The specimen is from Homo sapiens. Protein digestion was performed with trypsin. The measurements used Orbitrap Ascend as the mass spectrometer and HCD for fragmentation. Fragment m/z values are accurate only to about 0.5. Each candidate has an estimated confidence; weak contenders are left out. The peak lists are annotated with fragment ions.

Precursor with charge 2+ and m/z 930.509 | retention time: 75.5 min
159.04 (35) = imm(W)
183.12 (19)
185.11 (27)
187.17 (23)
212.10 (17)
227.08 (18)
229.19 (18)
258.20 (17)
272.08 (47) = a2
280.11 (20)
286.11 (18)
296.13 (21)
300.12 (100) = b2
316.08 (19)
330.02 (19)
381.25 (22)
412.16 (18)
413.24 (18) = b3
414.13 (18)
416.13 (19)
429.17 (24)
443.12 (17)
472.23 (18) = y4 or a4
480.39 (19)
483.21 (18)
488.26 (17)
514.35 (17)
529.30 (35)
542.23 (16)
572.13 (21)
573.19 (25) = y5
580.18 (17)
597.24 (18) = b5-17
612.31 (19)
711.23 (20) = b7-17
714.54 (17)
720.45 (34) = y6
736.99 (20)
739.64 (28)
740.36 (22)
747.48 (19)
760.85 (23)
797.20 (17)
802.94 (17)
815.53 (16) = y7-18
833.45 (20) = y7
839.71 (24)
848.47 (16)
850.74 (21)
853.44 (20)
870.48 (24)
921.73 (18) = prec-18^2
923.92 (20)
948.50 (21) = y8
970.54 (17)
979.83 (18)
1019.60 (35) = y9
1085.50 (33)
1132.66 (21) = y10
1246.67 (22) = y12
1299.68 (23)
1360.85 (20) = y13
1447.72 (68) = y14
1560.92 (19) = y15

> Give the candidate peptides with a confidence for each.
{"LWISNGGLADIFTVFAK[Label:13C(6)15N(2)]": 0.99}